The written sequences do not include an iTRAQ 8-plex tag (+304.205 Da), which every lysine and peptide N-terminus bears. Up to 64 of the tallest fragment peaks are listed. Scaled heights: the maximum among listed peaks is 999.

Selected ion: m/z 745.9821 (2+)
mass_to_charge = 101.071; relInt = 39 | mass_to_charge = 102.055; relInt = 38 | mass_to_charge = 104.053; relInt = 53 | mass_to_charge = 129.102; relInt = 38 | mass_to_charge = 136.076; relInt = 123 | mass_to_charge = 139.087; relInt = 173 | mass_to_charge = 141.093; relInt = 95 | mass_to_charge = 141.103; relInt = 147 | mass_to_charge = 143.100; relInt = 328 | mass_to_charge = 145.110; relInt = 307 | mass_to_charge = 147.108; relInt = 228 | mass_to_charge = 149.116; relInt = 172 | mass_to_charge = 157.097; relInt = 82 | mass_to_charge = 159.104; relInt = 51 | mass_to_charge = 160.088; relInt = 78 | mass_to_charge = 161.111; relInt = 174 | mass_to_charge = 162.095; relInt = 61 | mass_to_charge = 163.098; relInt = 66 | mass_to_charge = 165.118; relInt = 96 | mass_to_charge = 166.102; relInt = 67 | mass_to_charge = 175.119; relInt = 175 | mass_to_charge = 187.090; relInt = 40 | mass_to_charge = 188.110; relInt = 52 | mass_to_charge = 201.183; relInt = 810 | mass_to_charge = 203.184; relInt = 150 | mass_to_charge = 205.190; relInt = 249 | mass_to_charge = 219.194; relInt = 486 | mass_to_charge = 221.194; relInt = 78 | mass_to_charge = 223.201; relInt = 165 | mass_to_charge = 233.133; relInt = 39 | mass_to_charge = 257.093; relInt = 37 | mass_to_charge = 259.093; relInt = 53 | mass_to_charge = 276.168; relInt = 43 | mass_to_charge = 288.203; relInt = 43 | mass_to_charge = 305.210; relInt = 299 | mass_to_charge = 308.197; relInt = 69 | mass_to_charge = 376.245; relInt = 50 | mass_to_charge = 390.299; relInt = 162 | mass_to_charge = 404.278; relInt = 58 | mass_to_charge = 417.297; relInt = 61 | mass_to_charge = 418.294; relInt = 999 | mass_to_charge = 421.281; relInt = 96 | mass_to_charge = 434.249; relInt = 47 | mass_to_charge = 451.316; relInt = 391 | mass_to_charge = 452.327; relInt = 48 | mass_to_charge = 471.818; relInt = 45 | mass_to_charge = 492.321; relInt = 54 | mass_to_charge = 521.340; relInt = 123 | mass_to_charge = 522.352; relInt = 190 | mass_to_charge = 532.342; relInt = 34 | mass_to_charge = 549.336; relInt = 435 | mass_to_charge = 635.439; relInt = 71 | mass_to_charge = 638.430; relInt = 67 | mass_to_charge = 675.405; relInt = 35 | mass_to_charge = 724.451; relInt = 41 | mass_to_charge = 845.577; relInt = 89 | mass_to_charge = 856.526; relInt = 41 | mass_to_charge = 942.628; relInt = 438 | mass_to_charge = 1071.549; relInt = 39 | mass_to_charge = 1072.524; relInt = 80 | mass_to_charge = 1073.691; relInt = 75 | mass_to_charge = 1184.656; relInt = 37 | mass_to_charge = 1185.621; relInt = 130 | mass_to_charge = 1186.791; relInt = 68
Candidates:
- LMPPLIAK: confident, 99%
Mods: only the fixed ones | Elemental formula: C56[13C]14H123N15[15N]2O15S | Error: -1.3 ppm | Backbone bonds with an ion: 6 of 7 | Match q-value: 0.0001 | Observed mass: 1489.950 Da | Order not fixed by the main ion series: P4-L5
Ions assigned:
mass_to_charge = 101.071; relInt = 39; ann = unassigned | mass_to_charge = 102.055; relInt = 38; ann = unassigned | mass_to_charge = 104.053; relInt = 53; ann = imm M | mass_to_charge = 129.102; relInt = 38; ann = unassigned | mass_to_charge = 136.076; relInt = 123; ann = unassigned | mass_to_charge = 139.087; relInt = 173; ann = unassigned | mass_to_charge = 141.093; relInt = 95; ann = unassigned | mass_to_charge = 141.103; relInt = 147; ann = unassigned | mass_to_charge = 143.100; relInt = 328; ann = unassigned | mass_to_charge = 145.110; relInt = 307; ann = unassigned | mass_to_charge = 147.108; relInt = 228; ann = unassigned | mass_to_charge = 149.116; relInt = 172; ann = unassigned | mass_to_charge = 157.097; relInt = 82; ann = unassigned | mass_to_charge = 159.104; relInt = 51; ann = unassigned | mass_to_charge = 160.088; relInt = 78; ann = unassigned | mass_to_charge = 161.111; relInt = 174; ann = unassigned | mass_to_charge = 162.095; relInt = 61; ann = unassigned | mass_to_charge = 163.098; relInt = 66; ann = unassigned | mass_to_charge = 165.118; relInt = 96; ann = unassigned | mass_to_charge = 166.102; relInt = 67; ann = unassigned | mass_to_charge = 175.119; relInt = 175; ann = unassigned | mass_to_charge = 187.090; relInt = 40; ann = unassigned | mass_to_charge = 188.110; relInt = 52; ann = unassigned | mass_to_charge = 201.183; relInt = 810; ann = unassigned | mass_to_charge = 203.184; relInt = 150; ann = unassigned | mass_to_charge = 205.190; relInt = 249; ann = unassigned | mass_to_charge = 219.194; relInt = 486; ann = unassigned | mass_to_charge = 221.194; relInt = 78; ann = unassigned | mass_to_charge = 223.201; relInt = 165; ann = unassigned | mass_to_charge = 233.133; relInt = 39; ann = unassigned | mass_to_charge = 257.093; relInt = 37; ann = unassigned | mass_to_charge = 259.093; relInt = 53; ann = unassigned | mass_to_charge = 276.168; relInt = 43; ann = unassigned | mass_to_charge = 288.203; relInt = 43; ann = unassigned | mass_to_charge = 305.210; relInt = 299; ann = tag ion | mass_to_charge = 308.197; relInt = 69; ann = int. PPL | mass_to_charge = 376.245; relInt = 50; ann = unassigned | mass_to_charge = 390.299; relInt = 162; ann = a1 | mass_to_charge = 404.278; relInt = 58; ann = unassigned | mass_to_charge = 417.297; relInt = 61; ann = unassigned | mass_to_charge = 418.294; relInt = 999; ann = b1 | mass_to_charge = 421.281; relInt = 96; ann = int. PPLI | mass_to_charge = 434.249; relInt = 47; ann = unassigned | mass_to_charge = 451.316; relInt = 391; ann = y1 | mass_to_charge = 452.327; relInt = 48; ann = unassigned | mass_to_charge = 471.818; relInt = 45; ann = y6^2 | mass_to_charge = 492.321; relInt = 54; ann = int. PPLIA | mass_to_charge = 521.340; relInt = 123; ann = a2 | mass_to_charge = 522.352; relInt = 190; ann = y2 | mass_to_charge = 532.342; relInt = 34; ann = unassigned | mass_to_charge = 549.336; relInt = 435; ann = b2 | mass_to_charge = 635.439; relInt = 71; ann = y3 | mass_to_charge = 638.430; relInt = 67; ann = unassigned | mass_to_charge = 675.405; relInt = 35; ann = unassigned | mass_to_charge = 724.451; relInt = 41; ann = unassigned | mass_to_charge = 845.577; relInt = 89; ann = y5 | mass_to_charge = 856.526; relInt = 41; ann = b5 | mass_to_charge = 942.628; relInt = 438; ann = y6 | mass_to_charge = 1071.549; relInt = 39; ann = unassigned | mass_to_charge = 1072.524; relInt = 80; ann = unassigned | mass_to_charge = 1073.691; relInt = 75; ann = unassigned | mass_to_charge = 1184.656; relInt = 37; ann = unassigned | mass_to_charge = 1185.621; relInt = 130; ann = unassigned | mass_to_charge = 1186.791; relInt = 68; ann = unassigned

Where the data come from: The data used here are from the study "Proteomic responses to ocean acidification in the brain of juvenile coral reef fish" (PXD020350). organism=Acanthochromis polyacanthus. Whole brain proteins from AllPrep flow-through, acetone precipitated, urea lysis, trypsin digestion, Sep-Pak desalting, iTRAQ 8-plex labelling of pooled samples, SCX fractionation into 15 fractions, nanoLC-MS/MS on Q Exactive HF, positive mode, top-10 HCD, three technical replicates. Conditions of this sample: material: whole brain; time: juvenile, 5 weeks old; extract: protein, tryptic peptides, SCX fractionated; mixed channels: control and elevated CO2 (short-term, long-term, inter-generational) for sensitive and tolerant parental phenotypes. Protease used: trypsin. Measurements were performed with Q Exactive HF as the instrument.